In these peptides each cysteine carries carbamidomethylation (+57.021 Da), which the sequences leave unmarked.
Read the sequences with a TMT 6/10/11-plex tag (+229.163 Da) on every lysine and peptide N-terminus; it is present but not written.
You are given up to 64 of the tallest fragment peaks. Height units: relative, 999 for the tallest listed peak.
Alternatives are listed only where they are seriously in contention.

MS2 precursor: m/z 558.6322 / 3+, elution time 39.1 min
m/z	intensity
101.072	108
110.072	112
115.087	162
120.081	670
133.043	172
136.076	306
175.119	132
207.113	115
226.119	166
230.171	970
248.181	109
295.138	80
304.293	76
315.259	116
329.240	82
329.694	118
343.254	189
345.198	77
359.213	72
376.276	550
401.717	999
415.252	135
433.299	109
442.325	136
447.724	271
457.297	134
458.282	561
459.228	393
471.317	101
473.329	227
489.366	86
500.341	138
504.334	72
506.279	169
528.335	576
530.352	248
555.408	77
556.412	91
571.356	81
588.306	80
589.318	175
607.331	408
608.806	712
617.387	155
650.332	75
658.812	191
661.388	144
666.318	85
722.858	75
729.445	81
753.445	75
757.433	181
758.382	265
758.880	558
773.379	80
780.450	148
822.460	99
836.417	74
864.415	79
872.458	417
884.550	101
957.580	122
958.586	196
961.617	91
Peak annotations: 376.276 y1, 433.299 y2, 617.387 y4, 780.450 y5, 459.228 y6^2, 608.806 y9^2, 666.318 y10^2, 343.254 b1, 458.282 b2, 757.433 b5, 315.259 a1, 136.076 immonium Y, 230.171 cleaved tag
Hits:
1. LDLGEDYPSGK with a sodium ion in place of a proton (+21.982 Da); the site is not settled [0.90]
Precursor neutral mass: 1672.875 Da

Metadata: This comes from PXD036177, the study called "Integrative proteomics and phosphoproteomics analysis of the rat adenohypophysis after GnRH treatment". Sample: Rattus norvegicus. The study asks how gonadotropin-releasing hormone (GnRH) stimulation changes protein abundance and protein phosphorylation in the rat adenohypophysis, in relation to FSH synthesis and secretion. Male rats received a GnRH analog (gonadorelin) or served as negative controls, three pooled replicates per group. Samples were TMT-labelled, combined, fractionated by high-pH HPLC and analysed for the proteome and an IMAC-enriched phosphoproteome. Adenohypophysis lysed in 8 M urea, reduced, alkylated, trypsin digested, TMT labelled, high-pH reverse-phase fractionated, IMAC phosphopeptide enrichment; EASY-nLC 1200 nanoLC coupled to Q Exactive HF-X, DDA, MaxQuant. Sample details: material: adenohypophysis; multiplexed conditions: negative control and GnRH (gonadorelin) treated. Protein digestion was performed with trypsin. For these spectra the fragmentation method was HCD.